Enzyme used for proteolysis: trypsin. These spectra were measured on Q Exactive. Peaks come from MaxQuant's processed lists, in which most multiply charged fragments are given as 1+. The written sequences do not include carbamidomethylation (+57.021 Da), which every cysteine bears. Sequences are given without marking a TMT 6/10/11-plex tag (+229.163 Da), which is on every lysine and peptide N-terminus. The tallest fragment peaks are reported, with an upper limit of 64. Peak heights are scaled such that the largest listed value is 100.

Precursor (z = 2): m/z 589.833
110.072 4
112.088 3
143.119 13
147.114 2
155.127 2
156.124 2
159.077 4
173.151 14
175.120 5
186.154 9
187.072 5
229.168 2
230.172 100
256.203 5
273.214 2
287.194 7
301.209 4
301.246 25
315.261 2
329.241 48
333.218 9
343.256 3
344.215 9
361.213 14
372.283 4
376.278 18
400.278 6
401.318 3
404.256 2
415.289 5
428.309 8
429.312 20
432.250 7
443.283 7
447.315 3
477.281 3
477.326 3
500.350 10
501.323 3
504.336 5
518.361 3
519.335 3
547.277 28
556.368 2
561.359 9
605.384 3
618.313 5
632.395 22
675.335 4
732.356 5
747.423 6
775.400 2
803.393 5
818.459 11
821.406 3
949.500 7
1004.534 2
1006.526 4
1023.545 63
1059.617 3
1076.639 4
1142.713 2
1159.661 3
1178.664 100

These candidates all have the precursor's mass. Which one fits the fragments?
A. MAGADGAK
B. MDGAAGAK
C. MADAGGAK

The answer is C. Matched b and y ions per candidate: 10 for A, 8 for B and 14 for C.

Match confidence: very strong, 99%
Fragment assignments: [(230.172, "intact tag"), (333.218, "a1"), (361.213, "b1"), (376.278, "y1"), (404.256, "a2"), (432.250, "b2"), (447.315, "y2"), (504.336, "y3"), (547.277, "b3"), (561.359, "y4"), (618.313, "b4"), (632.395, "y5"), (675.335, "b5"), (732.356, "b6"), (747.423, "y6"), (775.400, "a7"), (803.393, "b7"), (818.459, "y7"), (1178.664, "parent")]